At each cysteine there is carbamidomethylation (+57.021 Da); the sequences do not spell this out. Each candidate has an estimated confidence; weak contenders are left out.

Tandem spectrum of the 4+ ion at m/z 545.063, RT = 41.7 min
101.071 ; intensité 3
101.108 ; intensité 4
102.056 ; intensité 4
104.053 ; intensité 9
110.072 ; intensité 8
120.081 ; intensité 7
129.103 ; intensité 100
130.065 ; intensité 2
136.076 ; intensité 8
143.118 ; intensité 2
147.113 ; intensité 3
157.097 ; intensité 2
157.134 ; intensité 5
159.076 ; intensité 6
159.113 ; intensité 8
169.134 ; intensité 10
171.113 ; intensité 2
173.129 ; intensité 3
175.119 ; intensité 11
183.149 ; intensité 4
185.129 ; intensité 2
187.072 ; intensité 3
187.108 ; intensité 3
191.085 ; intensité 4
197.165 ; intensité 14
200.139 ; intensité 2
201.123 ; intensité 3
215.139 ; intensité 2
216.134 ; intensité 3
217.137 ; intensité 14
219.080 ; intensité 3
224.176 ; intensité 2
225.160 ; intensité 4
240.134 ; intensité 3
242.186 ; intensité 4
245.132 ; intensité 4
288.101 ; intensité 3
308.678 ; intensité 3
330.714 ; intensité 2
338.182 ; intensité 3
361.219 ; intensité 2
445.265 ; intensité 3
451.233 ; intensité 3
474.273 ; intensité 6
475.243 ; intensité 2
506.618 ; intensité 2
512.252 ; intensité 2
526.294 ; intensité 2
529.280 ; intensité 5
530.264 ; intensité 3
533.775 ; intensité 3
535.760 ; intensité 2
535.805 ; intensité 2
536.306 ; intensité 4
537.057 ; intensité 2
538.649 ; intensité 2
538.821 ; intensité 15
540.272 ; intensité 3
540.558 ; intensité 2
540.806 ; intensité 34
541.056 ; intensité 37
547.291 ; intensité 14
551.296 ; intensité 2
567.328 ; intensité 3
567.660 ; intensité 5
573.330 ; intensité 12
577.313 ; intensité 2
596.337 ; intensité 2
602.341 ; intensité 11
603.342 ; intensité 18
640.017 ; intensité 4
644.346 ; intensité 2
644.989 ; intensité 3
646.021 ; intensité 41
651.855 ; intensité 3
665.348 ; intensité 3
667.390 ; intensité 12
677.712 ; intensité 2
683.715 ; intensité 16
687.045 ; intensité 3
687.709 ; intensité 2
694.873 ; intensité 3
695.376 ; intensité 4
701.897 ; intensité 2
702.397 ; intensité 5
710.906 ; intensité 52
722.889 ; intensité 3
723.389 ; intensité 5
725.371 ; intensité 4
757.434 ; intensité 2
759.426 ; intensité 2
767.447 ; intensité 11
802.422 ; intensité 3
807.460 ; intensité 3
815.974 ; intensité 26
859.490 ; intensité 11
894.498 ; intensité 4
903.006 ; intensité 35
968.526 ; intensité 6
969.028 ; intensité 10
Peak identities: y1 +R (175.12), y4 +YNV (551.30), y8(2+) (538.82), y9(2+) +E (603.34), y10(2+) +K (667.39), y10(3+) (445.27), y11(2+) +S (710.91), y11(3+) (474.27), y12(2+) +L (767.45), y13(2+) +P (815.97), y14(2+) +S (859.49), y14(3+) (573.33), y15(2+) +S (903.01), y15(3+) (602.34), y16(2+) +M (968.53), y16(3+) (646.02), y17(3+) +I (683.72), b2 +KI (242.19), b5 +MSS (547.29), b6 +P (644.35), b7 +L (757.43), y11-18(2+) (701.90), y11-17(2+) (702.40), y15-17(2+) (894.50), b2-18 (224.18), b2-17 (225.16), b5-18 (529.28), b5-17 (530.26), a1 (101.11), prec-18(4+) (540.56), prec-17(4+) (540.81), internal LS-28 (173.13), internal MS-28 (191.09), internal LS (201.12), internal SK (216.13), internal IM-28 (217.14), internal MS (219.08), internal IM (245.13), immonium Q (101.07), immonium E (102.06), immonium M (104.05), immonium Y (136.08), prec-17(4+) isotope (541.06), y16(2+) isotope (969.03)
Putative peptide: KIMSSPLSKELRQKYNVR - 99%
Modified residues: none; Calculated monoisotopic mass: 2176.2150 Da; Explained intensity: 62%; Bonds covered: 12 of 17; Neutral mass: 2176.223 Da; Order not shown by the fragments: L11-K14, Y15-V17

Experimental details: This one is from Homo sapiens. The sample: strain: K562; material: cytoplasmic fraction; extract: total protein; method: nanoLC-MS/MS Q Exactive Plus, data-dependent; fraction: unfractionated. The proteins had been digested by trypsin. The experiment used HCD for fragmentation.